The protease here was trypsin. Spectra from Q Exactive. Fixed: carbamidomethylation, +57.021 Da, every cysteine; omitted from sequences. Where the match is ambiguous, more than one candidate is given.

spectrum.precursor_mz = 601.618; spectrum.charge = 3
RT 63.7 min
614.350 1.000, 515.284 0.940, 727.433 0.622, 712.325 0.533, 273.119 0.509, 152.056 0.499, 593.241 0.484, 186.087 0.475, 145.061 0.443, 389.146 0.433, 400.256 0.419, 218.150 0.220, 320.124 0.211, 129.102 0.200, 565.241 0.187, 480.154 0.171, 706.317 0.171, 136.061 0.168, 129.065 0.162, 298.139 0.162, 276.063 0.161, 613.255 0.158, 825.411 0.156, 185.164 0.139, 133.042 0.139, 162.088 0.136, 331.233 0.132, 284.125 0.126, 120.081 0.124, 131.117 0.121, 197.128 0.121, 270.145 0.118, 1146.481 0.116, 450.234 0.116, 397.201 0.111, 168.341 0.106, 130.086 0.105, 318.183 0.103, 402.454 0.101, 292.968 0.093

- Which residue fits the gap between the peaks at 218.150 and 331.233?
  Gap 113.083: leucine or isoleucine (L/I), residue mass 113.084.

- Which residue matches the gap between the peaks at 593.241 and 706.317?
  The difference is 113.076, which corresponds to leucine or isoleucine (L/I), residue mass 113.084.

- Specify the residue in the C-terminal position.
  Lysine, i.e. K.

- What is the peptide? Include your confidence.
  1. LCDFGISGQLVDS[Phospho]IAK (99%)

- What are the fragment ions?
  218.150 [y2]; 331.233 [y3]; 613.255 [y5]; 712.325 [y6]; 825.411 [y7]; 389.146 [b3]; 593.241 [b5]; 706.317 [b6]; 129.102 [y1-H2O]; 130.086 [y1-NH3]; 400.256 [y4-H3PO4]; 515.284 [y5-H3PO4]; 614.350 [y6-H3PO4]; 727.433 [y7-H3PO4]; 565.241 [a5]; 145.061 [int(SG)]; 186.087 [int(GQ)]; 273.119 [int(SGQ)]; 276.063 [int(CD)]; 318.183 [int(FGI)]; 320.124 [int(DFG)]; 480.154 [int(CDFG)]; 120.081 [Imm-F]; 133.042 [Imm-C(cam)]